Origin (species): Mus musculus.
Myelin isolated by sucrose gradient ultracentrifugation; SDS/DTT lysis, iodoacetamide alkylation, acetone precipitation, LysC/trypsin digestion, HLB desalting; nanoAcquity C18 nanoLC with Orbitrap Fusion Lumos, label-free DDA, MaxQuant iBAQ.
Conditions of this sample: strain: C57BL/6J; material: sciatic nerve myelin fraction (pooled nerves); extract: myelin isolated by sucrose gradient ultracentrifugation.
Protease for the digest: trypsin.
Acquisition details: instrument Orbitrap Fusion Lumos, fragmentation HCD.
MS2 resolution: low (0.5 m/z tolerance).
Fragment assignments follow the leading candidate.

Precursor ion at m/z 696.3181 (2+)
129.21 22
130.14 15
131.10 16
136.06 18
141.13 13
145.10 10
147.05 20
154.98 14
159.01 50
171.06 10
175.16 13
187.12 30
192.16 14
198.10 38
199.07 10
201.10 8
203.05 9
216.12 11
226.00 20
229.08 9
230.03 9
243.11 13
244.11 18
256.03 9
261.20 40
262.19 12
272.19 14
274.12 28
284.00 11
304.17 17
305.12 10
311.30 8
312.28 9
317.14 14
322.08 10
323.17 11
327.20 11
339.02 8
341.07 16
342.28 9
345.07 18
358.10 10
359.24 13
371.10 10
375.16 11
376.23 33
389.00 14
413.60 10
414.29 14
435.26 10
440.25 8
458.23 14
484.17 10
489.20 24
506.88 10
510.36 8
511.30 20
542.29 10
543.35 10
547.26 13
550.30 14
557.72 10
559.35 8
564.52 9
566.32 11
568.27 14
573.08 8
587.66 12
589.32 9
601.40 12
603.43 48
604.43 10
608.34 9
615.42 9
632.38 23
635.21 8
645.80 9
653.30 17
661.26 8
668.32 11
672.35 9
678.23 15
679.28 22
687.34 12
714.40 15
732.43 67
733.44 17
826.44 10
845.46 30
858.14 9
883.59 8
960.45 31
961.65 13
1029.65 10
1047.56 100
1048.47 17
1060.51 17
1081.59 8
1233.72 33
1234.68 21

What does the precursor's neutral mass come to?
Using (m/z − 1.00728) × 2, the mass is 1390.622 Da.

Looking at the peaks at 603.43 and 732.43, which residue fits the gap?
The step is 129.00; glutamate (E) has residue mass 129.04 and matches it.

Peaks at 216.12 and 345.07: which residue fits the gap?
The residue matching the gap of 128.95 is glutamate (E), residue mass 129.04.

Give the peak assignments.
129.21 (y1-H2O+); 131.10 (a2+); 141.13 (b2-H2O+); 147.05 (y1+); 159.01 (b2+); 198.10 (b3-H2O+); 216.12 (b3+); 243.11 (y2-H2O+); 261.20 (y2+); 317.14 (a4+); 327.20 (b4-H2O+); 345.07 (b4+); 376.23 (y3+); 414.29 (b5-H2O+ or y7-H2O++); 489.20 (y4+); 547.26 (b6+); 603.43 (y5+); 604.43 (y5+ 13C); 687.34 (precursor-H2O++); 732.43 (y6+); 733.44 (y6+ 13C); 845.46 (y7+); 960.45 (y8+); 1047.56 (y9+); 1048.47 (y9+ 13C); 1233.72 (y11+); 1234.68 (y11+ 13C)

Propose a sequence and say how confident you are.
{"ASGESDIENLDNK": "99%"}

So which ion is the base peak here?
m/z 1047.56, ion y9+, the last 9 residues (SDIENLDNK), charge 1+.

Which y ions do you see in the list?
y1, y2, y3, y4, y5, y6, y7, y8, y9 and y11.

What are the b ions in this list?
b2, b3, b4 and b6.

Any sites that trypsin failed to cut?
It has none.